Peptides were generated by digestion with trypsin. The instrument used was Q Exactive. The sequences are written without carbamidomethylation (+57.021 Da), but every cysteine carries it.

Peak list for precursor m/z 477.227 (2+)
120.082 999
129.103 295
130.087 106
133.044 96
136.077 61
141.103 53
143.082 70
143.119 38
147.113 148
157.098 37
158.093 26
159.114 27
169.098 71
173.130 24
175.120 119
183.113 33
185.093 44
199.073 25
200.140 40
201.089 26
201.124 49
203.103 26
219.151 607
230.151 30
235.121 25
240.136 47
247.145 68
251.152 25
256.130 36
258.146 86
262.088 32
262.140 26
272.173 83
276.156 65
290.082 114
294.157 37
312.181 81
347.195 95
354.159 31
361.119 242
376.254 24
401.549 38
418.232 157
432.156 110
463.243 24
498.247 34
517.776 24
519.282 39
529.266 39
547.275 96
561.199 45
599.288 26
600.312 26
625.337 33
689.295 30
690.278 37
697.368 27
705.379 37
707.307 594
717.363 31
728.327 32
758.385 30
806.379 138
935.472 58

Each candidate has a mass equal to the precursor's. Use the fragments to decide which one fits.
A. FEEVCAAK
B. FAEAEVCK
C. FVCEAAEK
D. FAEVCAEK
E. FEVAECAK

FVCEAAEK, listed as C. A count of matched b and y ions gives 2 for A, 2 for B, 9 for C, 4 for D and 2 for E.

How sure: high, 99%
Interpreted peaks:
147.113  y1
276.156  y2
347.195  y3
418.232  y4
547.275  y5
707.307  y6
354.159  y6++
806.379  y7
247.145  b2
129.103  y1-H2O
130.087  y1-NH3
258.146  y2-H2O
529.266  y5-H2O
689.295  y6-H2O
690.278  y6-NH3
219.151  a2
143.082  int(AA)
201.089  int(EA)
262.088  int(CE-CO)
290.082  int(CE)
361.119  int(CEA)
432.156  int(CEAA)
120.082  imm. F
133.044  imm. C(cam)